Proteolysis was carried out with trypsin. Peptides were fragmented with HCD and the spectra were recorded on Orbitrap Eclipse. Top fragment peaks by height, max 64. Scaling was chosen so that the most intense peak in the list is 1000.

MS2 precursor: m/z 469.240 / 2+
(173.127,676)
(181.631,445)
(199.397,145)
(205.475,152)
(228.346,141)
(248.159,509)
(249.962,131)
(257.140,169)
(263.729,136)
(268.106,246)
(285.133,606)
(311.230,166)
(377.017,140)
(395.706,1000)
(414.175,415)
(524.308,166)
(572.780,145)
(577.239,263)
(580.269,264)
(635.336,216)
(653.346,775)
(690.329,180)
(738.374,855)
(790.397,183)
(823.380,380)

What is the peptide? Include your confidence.
  FHEYITK (prob. 99%)

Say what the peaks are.
248.159 [y2], 257.140 [a2], 285.133 [b2], 395.706 [y6(2+)], 414.175 [b3], 524.308 [y4], 577.239 [b4], 635.336 [y5-H2O], 653.346 [y5], 690.329 [b5], 790.397 [y6]

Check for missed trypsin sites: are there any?
There are none.

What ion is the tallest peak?
mz=395.706; ion=y6(2+); description=the last 6 residues (HEYITK), charge 2+

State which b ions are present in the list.
b2, b3, b4 and b5.

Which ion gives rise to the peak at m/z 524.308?
At m/z 524.308 the ion is y4, which denotes the last 4 residues (YITK), charge 1+.